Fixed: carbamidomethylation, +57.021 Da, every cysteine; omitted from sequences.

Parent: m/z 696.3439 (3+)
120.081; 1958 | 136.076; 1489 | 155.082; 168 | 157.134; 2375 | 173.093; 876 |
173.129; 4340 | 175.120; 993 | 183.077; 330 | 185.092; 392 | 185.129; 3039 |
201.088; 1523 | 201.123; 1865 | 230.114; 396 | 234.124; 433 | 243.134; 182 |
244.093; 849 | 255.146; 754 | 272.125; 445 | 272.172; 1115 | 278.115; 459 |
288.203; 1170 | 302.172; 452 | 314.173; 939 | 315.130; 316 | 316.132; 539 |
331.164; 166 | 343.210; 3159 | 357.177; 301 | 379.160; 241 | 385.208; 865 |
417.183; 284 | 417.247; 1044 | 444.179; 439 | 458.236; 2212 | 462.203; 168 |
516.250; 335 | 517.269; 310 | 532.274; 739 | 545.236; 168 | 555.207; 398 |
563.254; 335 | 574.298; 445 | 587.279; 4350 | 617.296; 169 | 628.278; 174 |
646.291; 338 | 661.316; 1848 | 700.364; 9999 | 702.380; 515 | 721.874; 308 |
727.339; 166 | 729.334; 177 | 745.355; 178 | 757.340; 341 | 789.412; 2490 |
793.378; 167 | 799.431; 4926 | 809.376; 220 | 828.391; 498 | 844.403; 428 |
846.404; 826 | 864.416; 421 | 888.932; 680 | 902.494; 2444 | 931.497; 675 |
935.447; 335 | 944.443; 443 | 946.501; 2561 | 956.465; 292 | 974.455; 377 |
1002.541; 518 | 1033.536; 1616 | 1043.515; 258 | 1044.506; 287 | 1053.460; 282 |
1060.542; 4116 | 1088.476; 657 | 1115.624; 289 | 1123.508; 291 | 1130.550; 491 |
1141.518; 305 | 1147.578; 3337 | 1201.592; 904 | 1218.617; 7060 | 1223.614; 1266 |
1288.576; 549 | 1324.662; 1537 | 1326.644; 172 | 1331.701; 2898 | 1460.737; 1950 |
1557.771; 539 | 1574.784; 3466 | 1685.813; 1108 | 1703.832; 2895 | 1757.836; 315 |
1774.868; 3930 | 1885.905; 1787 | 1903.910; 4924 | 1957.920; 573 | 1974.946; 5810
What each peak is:
175.120 y1 +R
272.172 y2 +P
343.210 y3 +A
458.236 y4 +D
587.279 y5 +E
700.364 y6 +L
799.431 y7 +V
946.501 y8 +F
1060.542 y9 +N
1223.614 y10 +Y
1324.662 y11 +T
201.123 b2 +TV
302.172 b3 +T
864.416 b8
1141.518 b10 +YN
255.146 y2-NH3
1043.515 y9-NH3
935.447 y16-NH3^2+
385.208 b4-H2O
516.250 b5-H2O
617.296 b6-H2O
745.355 b7-H2O
846.404 b8-H2O
1123.508 b10-H2O
173.129 a2
331.164 int. TQT
379.160 int. TYN
462.203 int. TMTQ
120.081 F immonium
136.076 Y immonium
Best match: TVTTMTQTYNFVLEDAPR (confident, 99%)
Calculated mass: 2086.0041 Da
Mass error: +2.8 ppm
Bond coverage: 13 of 17
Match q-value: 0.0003
Measured neutral mass: 2086.010 Da
Order not shown by the fragments: T1-V2, T4-Q7

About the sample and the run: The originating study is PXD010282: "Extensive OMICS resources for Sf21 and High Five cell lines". Species listed for the study: Spodoptera frugiperda and Trichoplusia ni. Experimental condition: strain: High Five; material: cells; extract: tryptic peptides, high pH reversed-phase prefractionated; method: MaxQuant Andromeda peak list, HCD FTMS. Digestion protease: trypsin. Multiply charged fragments may be listed at their singly charged m/z, since the data were charge-deconvoluted.